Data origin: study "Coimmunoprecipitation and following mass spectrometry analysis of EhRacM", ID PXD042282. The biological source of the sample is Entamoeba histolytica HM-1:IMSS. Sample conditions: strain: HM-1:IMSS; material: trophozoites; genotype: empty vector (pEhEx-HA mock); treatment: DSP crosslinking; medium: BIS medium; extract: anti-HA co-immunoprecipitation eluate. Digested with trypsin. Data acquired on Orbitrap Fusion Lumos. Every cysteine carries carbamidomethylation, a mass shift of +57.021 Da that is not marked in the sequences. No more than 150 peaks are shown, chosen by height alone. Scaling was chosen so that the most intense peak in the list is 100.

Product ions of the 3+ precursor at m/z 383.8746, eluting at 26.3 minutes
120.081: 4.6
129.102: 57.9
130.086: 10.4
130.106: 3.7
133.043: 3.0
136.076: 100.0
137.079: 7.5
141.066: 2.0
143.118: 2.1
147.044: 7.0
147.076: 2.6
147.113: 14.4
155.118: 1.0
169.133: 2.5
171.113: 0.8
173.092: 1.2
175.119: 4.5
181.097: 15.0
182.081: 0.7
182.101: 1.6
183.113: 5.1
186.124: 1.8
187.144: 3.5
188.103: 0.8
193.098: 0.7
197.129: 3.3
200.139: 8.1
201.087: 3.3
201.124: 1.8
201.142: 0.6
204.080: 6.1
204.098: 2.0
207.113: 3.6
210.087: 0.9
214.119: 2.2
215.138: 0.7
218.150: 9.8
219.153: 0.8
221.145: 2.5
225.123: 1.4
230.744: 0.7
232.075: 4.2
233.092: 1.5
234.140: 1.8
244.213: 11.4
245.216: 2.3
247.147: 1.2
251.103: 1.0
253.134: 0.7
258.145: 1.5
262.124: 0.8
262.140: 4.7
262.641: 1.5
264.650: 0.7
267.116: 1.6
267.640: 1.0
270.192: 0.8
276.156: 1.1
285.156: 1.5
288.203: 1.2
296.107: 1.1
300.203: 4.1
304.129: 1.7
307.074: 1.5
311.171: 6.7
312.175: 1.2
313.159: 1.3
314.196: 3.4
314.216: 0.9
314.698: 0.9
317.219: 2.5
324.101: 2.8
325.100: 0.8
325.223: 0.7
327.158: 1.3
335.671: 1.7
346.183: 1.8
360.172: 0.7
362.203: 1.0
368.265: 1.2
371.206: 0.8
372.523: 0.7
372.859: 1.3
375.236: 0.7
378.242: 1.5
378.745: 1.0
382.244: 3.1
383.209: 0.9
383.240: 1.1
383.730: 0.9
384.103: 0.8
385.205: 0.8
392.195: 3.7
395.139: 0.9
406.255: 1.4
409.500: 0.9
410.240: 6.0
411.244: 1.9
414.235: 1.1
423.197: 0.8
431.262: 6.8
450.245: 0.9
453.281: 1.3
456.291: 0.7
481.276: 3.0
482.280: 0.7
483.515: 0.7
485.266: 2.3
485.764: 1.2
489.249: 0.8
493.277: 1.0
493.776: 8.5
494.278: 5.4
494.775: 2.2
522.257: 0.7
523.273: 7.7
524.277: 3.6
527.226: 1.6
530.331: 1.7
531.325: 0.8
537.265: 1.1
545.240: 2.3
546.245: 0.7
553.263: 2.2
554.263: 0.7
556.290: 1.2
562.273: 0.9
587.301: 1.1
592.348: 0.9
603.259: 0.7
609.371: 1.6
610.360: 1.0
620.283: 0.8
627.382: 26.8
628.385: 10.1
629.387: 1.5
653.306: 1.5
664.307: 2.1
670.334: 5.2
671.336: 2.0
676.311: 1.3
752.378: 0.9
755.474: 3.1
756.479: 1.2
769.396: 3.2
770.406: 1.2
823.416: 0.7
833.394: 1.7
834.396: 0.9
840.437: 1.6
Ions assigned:
147.113,y(1)
218.150,y(2)
317.219,y(3)
431.262,y(4)
530.331,y(5)
627.382,y(6)
314.196,y(6)++
755.474,y(7)
378.242,y(7)++
493.776,y(9)++
324.101,b(2)
395.139,b(3)
620.283,b(5)
833.394,b(7)
129.102,y(1)-H2O
130.086,y(1)-NH3
200.139,y(2)-H2O
201.124,y(2)-NH3
414.235,y(4)-NH3
610.360,y(6)-NH3
485.266,y(9)-NH3++
603.259,b(5)-NH3
296.107,a(2)
143.118,int. VA-CO
169.133,int. PV-CO
171.113,int. VA
186.124,int. VN-CO
197.129,int. PV
204.080,int. CA-CO
214.119,int. VN
232.075,int. CA
285.156,int. NVA
311.171,int. PVN
325.223,int. KPV
360.172,int. CAK
410.240,int. PVNV
481.276,int. PVNVA
133.043,immonium C(cam)
136.076,immonium Y
130.106,y(1)-H2O isotope
137.079,immonium Y isotope
201.142,y(2)-H2O isotope
219.153,y(2) isotope
312.175,int. PVN isotope
314.698,y(6)++ isotope
378.745,y(7)++ isotope
411.244,int. PVNV isotope
482.280,int. PVNVA isotope
485.764,y(9)-NH3++ isotope
494.278,y(9)++ isotope
494.775,y(9)++ 2nd isotope
628.385,y(6) isotope
629.387,y(6) 2nd isotope
756.479,y(7) isotope
834.396,b(7) isotope
Call: YCAKPVNVAK (confidence 0.99)
PTMs: only the fixed ones
Theoretical neutral mass: 1148.6012 Da
Precursor error: +0.7 ppm
Matched intensity: 65%
Protein: 60S ribosomal protein L17, putative (EHI_127330, C4LX05)
Organism: Entamoeba histolytica
Residues whose order the peaks leave open: none